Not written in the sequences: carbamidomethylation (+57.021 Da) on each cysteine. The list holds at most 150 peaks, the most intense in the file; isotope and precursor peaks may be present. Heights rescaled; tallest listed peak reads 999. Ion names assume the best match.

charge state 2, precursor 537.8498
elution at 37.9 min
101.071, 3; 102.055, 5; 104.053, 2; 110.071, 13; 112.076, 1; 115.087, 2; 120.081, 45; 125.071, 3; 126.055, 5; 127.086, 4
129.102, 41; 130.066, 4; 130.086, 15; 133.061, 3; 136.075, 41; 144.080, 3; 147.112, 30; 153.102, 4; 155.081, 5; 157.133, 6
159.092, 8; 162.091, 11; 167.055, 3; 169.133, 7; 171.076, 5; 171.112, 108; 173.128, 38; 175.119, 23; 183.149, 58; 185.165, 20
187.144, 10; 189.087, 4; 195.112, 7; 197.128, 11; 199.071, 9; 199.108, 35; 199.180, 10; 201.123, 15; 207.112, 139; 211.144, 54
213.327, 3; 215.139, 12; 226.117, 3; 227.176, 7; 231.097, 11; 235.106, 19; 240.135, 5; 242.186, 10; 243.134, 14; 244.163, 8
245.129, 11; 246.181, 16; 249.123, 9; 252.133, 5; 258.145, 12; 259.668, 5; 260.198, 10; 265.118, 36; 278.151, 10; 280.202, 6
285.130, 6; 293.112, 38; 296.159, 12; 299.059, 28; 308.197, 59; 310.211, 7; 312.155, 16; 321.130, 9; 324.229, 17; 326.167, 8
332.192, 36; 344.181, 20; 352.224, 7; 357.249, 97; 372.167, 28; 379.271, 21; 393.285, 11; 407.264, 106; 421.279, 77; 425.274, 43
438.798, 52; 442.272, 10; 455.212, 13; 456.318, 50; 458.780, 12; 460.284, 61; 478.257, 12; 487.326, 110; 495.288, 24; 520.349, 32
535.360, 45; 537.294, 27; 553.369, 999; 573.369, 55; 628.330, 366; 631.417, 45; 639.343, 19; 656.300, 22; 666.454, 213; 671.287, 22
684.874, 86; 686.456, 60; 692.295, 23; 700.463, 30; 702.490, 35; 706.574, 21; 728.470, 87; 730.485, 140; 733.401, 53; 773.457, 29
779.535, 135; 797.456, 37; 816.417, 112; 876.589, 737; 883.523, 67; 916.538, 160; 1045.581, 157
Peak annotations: {"129.102": "y1-H2O", "130.086": "y1-NH3", "147.112": "y1", "171.112": "a2", "183.149": "int(PL-CO)", "195.112": "int(PP)", "199.108": "b2", "199.180": "int(LL-CO)", "211.144": "int(PL)", "227.176": "int(LL)", "246.181": "y2", "278.151": "b3-H2O", "296.159": "b3", "308.197": "int(PPL)", "310.211": "int(PLV)", "324.229": "int(PLL)", "407.264": "int(PPLV)", "421.279": "int(PPLL)", "438.798": "y8++", "456.318": "y4", "487.326": "y9++", "553.369": "y5", "631.417": "int(PLLPPL)", "666.454": "y6", "779.535": "y7", "876.589": "y8"}
Match: TPPLLPPLVK
Match confidence: 99%
Competing matches: none found
PTMs: none | Calculated monoisotopic mass: 1073.6849 Da | Intensity explained: 52% | Cleavages seen: 8 of 9 | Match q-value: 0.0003 | Order not fixed by the main ion series: P7-L8

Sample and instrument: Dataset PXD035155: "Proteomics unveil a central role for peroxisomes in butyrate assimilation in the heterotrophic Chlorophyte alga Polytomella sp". Taxonomy: Polytomella sp. SAG 198.80. The sample was digested using trypsin. MS used: Q Exactive HF.